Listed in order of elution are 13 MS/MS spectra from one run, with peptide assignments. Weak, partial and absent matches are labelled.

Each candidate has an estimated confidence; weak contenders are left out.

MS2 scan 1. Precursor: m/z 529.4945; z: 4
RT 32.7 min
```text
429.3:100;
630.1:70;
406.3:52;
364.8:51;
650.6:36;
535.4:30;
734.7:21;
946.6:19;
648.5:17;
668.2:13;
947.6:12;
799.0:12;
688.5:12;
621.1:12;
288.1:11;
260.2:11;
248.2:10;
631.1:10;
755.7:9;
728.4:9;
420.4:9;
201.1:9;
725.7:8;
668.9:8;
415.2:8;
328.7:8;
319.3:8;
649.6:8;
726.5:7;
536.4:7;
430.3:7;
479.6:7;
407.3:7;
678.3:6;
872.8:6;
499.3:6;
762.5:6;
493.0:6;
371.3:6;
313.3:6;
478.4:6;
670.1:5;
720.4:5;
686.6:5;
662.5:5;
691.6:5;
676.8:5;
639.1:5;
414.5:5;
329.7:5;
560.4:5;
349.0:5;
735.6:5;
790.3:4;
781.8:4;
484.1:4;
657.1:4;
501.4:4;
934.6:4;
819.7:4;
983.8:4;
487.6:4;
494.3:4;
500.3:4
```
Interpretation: ISYNPDEPSKPSNIESATK, carrying a calcium ion in place of two protons (+37.947 Da) at an undetermined site
Assignment confidence: highly likely
Precursor neutral mass: 2113.949 Da
Explained peaks: {"248.2": "y(2) +TK", "319.3": "y(3) +A", "406.3": "y(4) +S", "535.4": "y(5) +E", "648.5": "y(6) +I", "762.5": "y(7) +N", "946.6": "y(9) +PS", "630.1": "y(12)++ +PSK", "819.7": "y(15)++ +PD[Cation:Ca]E", "201.1": "b(2) +IS", "478.4": "b(4) +YN", "728.4": "b(6) +PD[Cation:Ca]", "364.8": "b(6)++", "429.3": "b(7)++ +E", "734.7": "b(13)++", "934.6": "b(17)++", "621.1": "y(12)-H2O++", "668.2": "y(18)+++ or b(12)-H2O++", "407.3": "y(4) isotope", "536.4": "y(5) isotope", "649.6": "y(6) isotope", "947.6": "y(9) isotope"}

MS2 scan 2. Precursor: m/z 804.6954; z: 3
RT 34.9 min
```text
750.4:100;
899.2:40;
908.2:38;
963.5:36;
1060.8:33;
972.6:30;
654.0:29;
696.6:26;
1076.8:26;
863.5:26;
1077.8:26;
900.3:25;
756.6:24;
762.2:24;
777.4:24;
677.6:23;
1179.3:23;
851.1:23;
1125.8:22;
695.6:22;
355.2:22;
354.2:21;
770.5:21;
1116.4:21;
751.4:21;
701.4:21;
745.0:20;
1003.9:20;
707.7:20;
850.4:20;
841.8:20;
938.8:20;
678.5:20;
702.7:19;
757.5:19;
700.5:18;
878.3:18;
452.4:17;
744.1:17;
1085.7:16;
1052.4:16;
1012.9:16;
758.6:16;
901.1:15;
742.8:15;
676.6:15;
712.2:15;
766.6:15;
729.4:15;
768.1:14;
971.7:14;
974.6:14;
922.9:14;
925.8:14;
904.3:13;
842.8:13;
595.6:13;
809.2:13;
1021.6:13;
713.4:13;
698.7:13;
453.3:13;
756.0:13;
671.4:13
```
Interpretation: QNQVKDNENVVNEYSSHLEK + a calcium ion in place of two protons (+37.947 Da) (site open)
Assignment confidence: highly likely
Precursor neutral mass: 2411.064 Da
Explained peaks: {"700.5": "y(6)", "863.5": "y(7) +Y", "850.4": "y(14)++", "908.2": "y(15)++ +D", "1021.6": "y(17)++ +VK", "1085.7": "y(18)++ +Q", "654.0": "b(11)++", "354.2": "b(3)-NH3"}

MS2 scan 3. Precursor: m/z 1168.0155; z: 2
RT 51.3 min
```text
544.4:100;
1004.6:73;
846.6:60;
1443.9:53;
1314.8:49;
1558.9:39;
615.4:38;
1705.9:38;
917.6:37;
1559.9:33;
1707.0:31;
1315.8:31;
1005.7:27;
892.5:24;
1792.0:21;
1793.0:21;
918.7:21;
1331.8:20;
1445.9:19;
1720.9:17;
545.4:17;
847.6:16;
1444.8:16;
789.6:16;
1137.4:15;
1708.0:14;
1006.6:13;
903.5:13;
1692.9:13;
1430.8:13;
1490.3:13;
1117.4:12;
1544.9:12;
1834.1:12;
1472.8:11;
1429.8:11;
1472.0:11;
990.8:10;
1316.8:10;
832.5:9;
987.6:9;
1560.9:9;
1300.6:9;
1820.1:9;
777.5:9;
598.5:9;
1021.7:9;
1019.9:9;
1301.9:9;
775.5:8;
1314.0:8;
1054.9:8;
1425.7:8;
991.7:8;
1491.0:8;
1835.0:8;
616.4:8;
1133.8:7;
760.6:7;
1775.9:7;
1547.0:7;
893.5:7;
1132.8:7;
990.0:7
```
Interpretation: INNC[Carbamidomethyl]KFDEYFSAGC[Propionamide]APGSQR
Assignment confidence: more likely than not
Precursor neutral mass: 2334.016 Da
Explained peaks: {"544.4": "y(5)", "615.4": "y(6) +A", "789.6": "y(7) +C[Propionamide]", "846.6": "y(8) +G", "917.6": "y(9) +A", "1004.6": "y(10) +S", "1314.8": "y(12) +YF", "1443.9": "y(13) +E", "1558.9": "y(14) +D", "1705.9": "y(15) +F", "1834.1": "y(16) +K", "1054.9": "y(18)++ +NC[Carbamidomethyl]", "777.5": "b(6)", "892.5": "b(7) +D", "1021.7": "b(8) +E", "1331.8": "b(10) +YF", "1547.0": "b(13) +SAG", "1720.9": "b(14) +C[Propionamide]", "1792.0": "b(15) +A", "598.5": "y(6)-NH3", "987.6": "y(10)-NH3", "1133.8": "y(11)-H2O", "1425.7": "y(13)-H2O", "760.6": "b(6)-NH3", "1472.8": "b(12)-NH3", "1692.9": "a(14)", "545.4": "y(5) isotope", "616.4": "y(6) isotope", "847.6": "y(8) isotope", "893.5": "b(7) isotope", "918.7": "y(9) isotope", "1005.7": "y(10) isotope", "1315.8": "y(12) isotope", "1444.8": "y(13) isotope", "1559.9": "y(14) isotope", "1707.0": "y(15) isotope", "1793.0": "b(15) isotope", "1835.0": "y(16) isotope"}

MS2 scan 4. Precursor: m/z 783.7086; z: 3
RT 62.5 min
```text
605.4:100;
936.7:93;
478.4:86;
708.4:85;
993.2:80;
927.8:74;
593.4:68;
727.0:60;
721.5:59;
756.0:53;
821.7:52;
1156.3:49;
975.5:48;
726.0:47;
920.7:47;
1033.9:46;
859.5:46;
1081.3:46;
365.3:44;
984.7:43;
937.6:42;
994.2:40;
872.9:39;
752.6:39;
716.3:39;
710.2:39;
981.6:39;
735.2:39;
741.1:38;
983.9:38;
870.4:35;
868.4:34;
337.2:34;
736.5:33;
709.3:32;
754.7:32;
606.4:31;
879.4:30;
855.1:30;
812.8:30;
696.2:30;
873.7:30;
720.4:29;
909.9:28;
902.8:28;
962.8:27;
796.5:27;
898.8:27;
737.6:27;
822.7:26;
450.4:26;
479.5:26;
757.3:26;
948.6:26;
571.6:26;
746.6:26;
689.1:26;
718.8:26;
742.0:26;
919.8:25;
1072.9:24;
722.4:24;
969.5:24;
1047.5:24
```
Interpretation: AVGHLDDLPGTLSDLSDLHAHK + a calcium ion in place of two protons (+37.947 Da) (site open)
Assignment confidence: highly likely
Precursor neutral mass: 2348.104 Da
Explained peaks: {"605.4": "y(5)", "821.7": "y(15)++", "879.4": "y(16)++ +D", "936.7": "y(17)++ +D", "993.2": "y(18)++ +L", "365.3": "b(4)", "478.4": "b(5) +L", "593.4": "b(6) +D", "708.4": "b(7) +D", "796.5": "b(16)++", "872.9": "b(17)++ +D[Cation:Ca]", "1033.9": "b(20)++ +LHA", "450.4": "a(5)", "479.5": "b(5) isotope", "606.4": "y(5) isotope", "709.3": "b(7) isotope"}

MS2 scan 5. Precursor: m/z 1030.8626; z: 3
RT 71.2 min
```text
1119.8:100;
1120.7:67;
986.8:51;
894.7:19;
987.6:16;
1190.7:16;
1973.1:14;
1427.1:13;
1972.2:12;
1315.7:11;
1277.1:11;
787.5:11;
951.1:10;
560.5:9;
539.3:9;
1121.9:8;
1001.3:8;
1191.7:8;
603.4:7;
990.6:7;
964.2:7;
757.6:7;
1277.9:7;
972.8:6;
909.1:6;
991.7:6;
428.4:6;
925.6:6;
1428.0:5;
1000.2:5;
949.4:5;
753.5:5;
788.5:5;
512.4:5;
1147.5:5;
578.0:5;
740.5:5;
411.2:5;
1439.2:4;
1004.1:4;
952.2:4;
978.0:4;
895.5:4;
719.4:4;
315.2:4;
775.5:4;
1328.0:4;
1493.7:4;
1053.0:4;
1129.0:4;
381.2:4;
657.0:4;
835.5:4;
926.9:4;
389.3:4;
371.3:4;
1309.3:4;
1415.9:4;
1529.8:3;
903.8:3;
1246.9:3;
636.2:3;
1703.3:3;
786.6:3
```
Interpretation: unassigned
Precursor neutral mass: 3089.566 Da

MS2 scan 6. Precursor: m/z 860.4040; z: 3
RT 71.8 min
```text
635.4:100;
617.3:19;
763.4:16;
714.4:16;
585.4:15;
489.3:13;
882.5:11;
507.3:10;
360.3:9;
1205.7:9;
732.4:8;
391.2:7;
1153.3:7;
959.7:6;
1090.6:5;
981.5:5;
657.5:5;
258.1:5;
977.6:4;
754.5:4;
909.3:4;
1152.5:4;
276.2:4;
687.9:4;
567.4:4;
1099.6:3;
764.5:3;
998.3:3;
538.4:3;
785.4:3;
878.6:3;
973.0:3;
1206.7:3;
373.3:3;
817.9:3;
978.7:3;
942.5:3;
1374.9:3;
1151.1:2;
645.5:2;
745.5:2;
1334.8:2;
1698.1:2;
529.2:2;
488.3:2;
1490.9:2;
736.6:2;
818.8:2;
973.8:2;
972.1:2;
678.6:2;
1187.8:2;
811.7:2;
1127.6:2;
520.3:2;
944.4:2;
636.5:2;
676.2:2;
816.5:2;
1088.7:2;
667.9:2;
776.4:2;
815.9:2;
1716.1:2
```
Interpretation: none found
Precursor neutral mass: 2578.190 Da

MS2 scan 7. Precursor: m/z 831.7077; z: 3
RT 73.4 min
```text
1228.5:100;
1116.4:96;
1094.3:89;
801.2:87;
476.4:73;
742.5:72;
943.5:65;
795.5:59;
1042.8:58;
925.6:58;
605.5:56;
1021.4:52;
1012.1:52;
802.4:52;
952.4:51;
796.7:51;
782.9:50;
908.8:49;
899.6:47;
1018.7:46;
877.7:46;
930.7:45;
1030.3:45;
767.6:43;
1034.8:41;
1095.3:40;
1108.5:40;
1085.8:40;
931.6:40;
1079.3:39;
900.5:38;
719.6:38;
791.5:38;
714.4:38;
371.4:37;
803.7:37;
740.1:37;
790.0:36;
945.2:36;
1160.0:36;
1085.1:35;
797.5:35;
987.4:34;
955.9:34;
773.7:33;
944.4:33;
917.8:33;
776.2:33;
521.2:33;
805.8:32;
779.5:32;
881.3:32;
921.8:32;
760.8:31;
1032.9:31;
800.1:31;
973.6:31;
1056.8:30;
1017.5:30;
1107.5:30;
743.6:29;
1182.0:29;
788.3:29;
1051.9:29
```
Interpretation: MMEEIMKYETLISNHESTIR plus a calcium ion in place of two protons (+37.947 Da), site not determined
Assignment confidence: highly likely
Precursor neutral mass: 2492.101 Da
Explained peaks: {"476.4": "y(4)", "605.5": "y(5) +E", "742.5": "y(6) +H", "943.5": "y(8) +SN", "1056.8": "y(9) +I", "801.2": "y(13)++", "930.7": "y(15)++ +MK", "987.4": "y(16)++ +I", "1051.9": "y(17)++ +E", "1116.4": "y(18)++ +E", "1182.0": "y(19)++ +M", "788.3": "y(19)+++", "521.2": "b(4)", "776.2": "b(12)++", "945.2": "b(15)++ +SNH", "1160.0": "b(19)++", "719.6": "y(12)++ or b(11)++", "743.6": "y(6) isotope", "944.4": "y(8) isotope"}

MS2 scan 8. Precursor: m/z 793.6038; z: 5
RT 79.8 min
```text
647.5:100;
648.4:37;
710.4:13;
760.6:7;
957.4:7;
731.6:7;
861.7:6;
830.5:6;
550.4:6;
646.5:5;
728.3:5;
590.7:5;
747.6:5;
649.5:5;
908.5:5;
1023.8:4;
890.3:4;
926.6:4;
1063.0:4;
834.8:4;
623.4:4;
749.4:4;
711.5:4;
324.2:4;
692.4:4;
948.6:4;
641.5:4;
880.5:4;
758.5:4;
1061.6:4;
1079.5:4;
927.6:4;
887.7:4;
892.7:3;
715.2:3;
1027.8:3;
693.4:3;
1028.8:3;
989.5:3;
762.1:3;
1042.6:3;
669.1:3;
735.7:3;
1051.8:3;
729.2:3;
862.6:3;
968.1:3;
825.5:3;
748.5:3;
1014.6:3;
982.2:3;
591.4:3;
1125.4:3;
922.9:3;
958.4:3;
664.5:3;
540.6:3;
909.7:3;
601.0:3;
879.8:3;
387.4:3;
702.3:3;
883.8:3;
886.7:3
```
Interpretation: EGFGHLSPTGNTEFWLGNEKIHLISTQSTIPYVLR with a sodium ion in place of a proton (+21.982 Da); the site is not settled
Assignment confidence: about even
Precursor neutral mass: 3962.983 Da
Explained peaks: {"387.4": "y(3) +VLR", "550.4": "y(4) +Y", "647.5": "y(5) +P", "760.6": "y(6) +I", "861.7": "y(7) +T", "948.6": "y(8) +S", "825.5": "b(8)", "623.4": "b(6)-H2O", "710.4": "b(7)-H2O", "908.5": "b(9)-H2O", "648.4": "y(5) isotope", "711.5": "b(7)-H2O isotope", "862.6": "y(7) isotope", "909.7": "b(9)-H2O isotope"}

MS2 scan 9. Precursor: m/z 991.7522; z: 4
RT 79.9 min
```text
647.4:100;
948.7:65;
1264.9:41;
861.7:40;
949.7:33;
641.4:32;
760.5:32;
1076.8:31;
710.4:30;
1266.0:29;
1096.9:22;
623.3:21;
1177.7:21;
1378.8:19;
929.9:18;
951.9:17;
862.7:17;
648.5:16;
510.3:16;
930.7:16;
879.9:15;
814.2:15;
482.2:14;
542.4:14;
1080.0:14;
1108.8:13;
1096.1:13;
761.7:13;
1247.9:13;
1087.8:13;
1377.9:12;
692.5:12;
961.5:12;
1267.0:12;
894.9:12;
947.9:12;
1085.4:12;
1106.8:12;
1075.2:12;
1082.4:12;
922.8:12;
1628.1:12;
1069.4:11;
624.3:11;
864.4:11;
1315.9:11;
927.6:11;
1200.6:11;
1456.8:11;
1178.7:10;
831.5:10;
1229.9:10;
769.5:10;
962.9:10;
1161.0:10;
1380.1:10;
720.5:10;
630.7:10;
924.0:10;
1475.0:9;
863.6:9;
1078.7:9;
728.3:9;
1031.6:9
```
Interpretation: EGFGHLSPTGNTEFWLGNEKIHLISTQSTIPYVLR, carrying a sodium ion in place of a proton (+21.982 Da) at an undetermined site
Assignment confidence: about even
Precursor neutral mass: 3962.980 Da
Explained peaks: {"647.4": "y(5)", "760.5": "y(6) +I", "861.7": "y(7) +T", "948.7": "y(8) +S", "1076.8": "y(9) +Q", "1177.7": "y(10) +T", "1264.9": "y(11) +S", "1377.9": "y(12) +I", "1628.1": "y(14) +HL", "1096.1": "y(19)++", "1080.0": "y(28)+++", "1108.8": "y(29)+++ +S", "641.4": "b(6)", "728.3": "b(7) +S", "1106.8": "b(30)+++", "930.7": "y(8)-H2O", "510.3": "b(5)-H2O", "710.4": "b(7)-H2O", "1456.8": "b(14)-H2O", "648.5": "y(5) isotope", "761.7": "y(6) isotope", "862.7": "y(7) isotope", "949.7": "y(8) isotope", "1178.7": "y(10) isotope", "1266.0": "y(11) isotope"}

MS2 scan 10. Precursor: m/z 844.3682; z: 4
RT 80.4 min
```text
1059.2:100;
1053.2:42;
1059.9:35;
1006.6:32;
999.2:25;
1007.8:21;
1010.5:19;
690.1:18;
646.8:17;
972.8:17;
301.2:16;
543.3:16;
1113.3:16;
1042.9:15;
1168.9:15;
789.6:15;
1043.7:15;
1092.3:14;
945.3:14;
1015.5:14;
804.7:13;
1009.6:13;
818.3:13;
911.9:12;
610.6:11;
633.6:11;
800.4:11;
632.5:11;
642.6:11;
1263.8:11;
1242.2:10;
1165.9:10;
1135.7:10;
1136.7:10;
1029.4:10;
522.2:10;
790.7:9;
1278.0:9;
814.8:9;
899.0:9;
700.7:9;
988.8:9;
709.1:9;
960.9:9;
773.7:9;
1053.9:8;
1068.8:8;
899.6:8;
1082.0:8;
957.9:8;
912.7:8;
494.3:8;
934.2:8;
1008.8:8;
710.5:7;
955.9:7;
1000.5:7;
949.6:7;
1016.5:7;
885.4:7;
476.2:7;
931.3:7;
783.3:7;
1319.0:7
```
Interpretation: TVMENFVAFVDKC[Carbamidomethyl]C[Carbamidomethyl]AADDKEGC[Carbamidomethyl]FVLEGPK with a calcium ion in place of two protons (+37.947 Da) (unlocalised)
Assignment confidence: highly likely
Precursor neutral mass: 3373.444 Da
Explained peaks: {"301.2": "y(3) +GPK", "543.3": "y(5) +LE", "642.6": "y(6) +V", "789.6": "y(7) +F", "949.6": "y(8) +C[Carbamidomethyl]", "1006.6": "y(9) +G", "1135.7": "y(10) +E", "1263.8": "y(11) +K", "632.5": "y(11)++", "783.3": "y(14)++ +ADD", "1042.9": "y(18)++", "1168.9": "y(20)++ +VD[Cation:Ca]", "1242.2": "y(21)++ +F", "1278.0": "y(22)++ +A", "885.4": "y(23)+++ +V", "934.2": "y(24)+++ +F", "1059.2": "y(27)+++ +MEN", "710.5": "b(12)++", "999.2": "b(17)++", "911.9": "b(23)+++", "1053.2": "y(27)-H2O+++ or y(27)-NH3+++", "790.7": "y(7) isotope"}

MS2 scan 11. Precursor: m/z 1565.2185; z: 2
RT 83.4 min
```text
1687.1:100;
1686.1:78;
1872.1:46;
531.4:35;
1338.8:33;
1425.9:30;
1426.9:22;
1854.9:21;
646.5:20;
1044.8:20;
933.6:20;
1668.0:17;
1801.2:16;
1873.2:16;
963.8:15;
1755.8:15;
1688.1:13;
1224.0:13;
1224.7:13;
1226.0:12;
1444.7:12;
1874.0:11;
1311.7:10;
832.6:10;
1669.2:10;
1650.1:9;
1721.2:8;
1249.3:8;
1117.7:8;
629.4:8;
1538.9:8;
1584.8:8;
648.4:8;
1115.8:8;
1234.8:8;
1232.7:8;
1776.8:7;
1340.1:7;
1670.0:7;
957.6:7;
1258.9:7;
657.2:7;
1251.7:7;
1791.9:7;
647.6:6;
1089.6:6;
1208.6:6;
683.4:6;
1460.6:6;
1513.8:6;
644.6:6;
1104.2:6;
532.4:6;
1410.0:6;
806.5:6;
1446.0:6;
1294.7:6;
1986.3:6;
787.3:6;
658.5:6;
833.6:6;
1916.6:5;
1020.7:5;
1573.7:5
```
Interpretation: FGSYC[Propionamide]PTTC[Carbamidomethyl]GIADFLSNYQTSVDKDLR
Assignment confidence: less likely
Precursor neutral mass: 3128.422 Da
Explained peaks: {"531.4": "y(4)", "646.5": "y(5) +D", "832.6": "y(7) +SV", "933.6": "y(8) +T", "1224.7": "y(10) +YQ", "1338.8": "y(11) +N", "1425.9": "y(12) +S", "1538.9": "y(13) +L", "1686.1": "y(14) +F", "1801.2": "y(15) +D", "1872.1": "y(16) +A", "629.4": "b(5)", "1444.7": "b(13)", "1791.9": "b(16) +FLS", "1668.0": "y(14)-H2O", "1854.9": "y(16)-NH3", "1311.7": "b(12)-H2O", "1573.7": "b(14)-H2O", "532.4": "y(4) isotope", "647.6": "y(5) isotope", "833.6": "y(7) isotope", "1426.9": "y(12) isotope", "1669.2": "y(14)-H2O isotope", "1687.1": "y(14) isotope", "1873.2": "y(16) isotope"}

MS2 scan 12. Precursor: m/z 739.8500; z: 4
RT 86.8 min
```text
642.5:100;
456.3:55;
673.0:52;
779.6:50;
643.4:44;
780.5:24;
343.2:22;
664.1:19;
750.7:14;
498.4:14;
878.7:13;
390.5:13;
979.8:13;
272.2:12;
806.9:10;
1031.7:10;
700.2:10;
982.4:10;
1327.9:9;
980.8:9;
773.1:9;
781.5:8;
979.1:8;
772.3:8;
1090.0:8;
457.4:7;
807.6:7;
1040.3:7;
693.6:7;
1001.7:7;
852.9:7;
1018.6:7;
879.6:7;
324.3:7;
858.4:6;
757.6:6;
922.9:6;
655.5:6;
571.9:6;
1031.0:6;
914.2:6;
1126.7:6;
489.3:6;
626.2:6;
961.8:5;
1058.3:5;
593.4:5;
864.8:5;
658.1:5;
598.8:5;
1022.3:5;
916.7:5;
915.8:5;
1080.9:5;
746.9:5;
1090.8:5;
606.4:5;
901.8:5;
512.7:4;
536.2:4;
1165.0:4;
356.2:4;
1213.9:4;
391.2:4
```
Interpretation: TALDSPSGIDFSDITANSFTVHWIAPR + a calcium ion in place of two protons (+37.947 Da) (site open)
Assignment confidence: highly likely
Precursor neutral mass: 2955.371 Da
Explained peaks: {"272.2": "y(2) +PR", "343.2": "y(3) +A", "456.3": "y(4) +I", "642.5": "y(5) +W", "779.6": "y(6) +H", "390.5": "y(6)++", "878.7": "y(7) +V", "979.8": "y(8) +T", "1126.7": "y(9) +F", "1213.9": "y(10) +S", "750.7": "y(13)++ +TAN", "864.8": "y(15)++ +DI", "1058.3": "y(18)++ +D[Cation:Ca]FS", "498.4": "b(10)++", "673.0": "b(13)++ +FSD", "664.1": "b(13)-H2O++", "1327.9": "y(11) or y(24)-NH3++", "457.4": "y(4) isotope", "643.4": "y(5) isotope", "780.5": "y(6) isotope", "879.6": "y(7) isotope", "980.8": "y(8) isotope"}

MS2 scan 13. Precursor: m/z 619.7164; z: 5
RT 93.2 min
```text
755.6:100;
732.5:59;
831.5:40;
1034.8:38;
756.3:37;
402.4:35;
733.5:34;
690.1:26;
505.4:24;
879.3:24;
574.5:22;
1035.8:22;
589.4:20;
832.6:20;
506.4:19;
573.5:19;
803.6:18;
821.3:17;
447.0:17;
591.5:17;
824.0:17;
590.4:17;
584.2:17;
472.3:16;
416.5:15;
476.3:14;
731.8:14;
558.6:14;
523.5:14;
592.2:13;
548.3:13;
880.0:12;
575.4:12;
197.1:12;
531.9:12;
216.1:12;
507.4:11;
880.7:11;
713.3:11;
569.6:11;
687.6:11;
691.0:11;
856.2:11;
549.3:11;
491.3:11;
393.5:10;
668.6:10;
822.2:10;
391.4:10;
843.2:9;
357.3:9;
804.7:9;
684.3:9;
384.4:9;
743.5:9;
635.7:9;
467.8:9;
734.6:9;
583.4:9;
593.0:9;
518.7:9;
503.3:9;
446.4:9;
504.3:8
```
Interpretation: VEKFDLVPVPPNLYGDFFTGDAYVILK with a calcium ion in place of two protons (+37.947 Da) (unlocalised)
Assignment confidence: about even
Precursor neutral mass: 3093.546 Da
Explained peaks: {"472.3": "y(4)", "824.0": "y(14)++", "880.7": "y(15)++ +L", "1034.8": "y(18)++ +PPN", "357.3": "b(3) +VEK", "732.5": "b(6) +FDL", "831.5": "b(7) +V", "416.5": "b(7)++", "668.6": "b(12)++", "733.5": "b(6) isotope", "832.6": "b(7) isotope"}

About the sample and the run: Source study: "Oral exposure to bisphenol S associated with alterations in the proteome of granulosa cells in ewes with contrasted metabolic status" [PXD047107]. Biological source: Ovis aries. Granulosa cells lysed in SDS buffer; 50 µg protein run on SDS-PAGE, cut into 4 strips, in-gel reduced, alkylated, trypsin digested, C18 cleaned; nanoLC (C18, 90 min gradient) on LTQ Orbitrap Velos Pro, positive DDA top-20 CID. Sample conditions: strain: Ile-de-France; material: granulosa cells from preovulatory follicles; fraction: gel band 1. The protease used was trypsin. Measured on LTQ Orbitrap Velos. The fragment scans are low resolution (about ±0.5 m/z).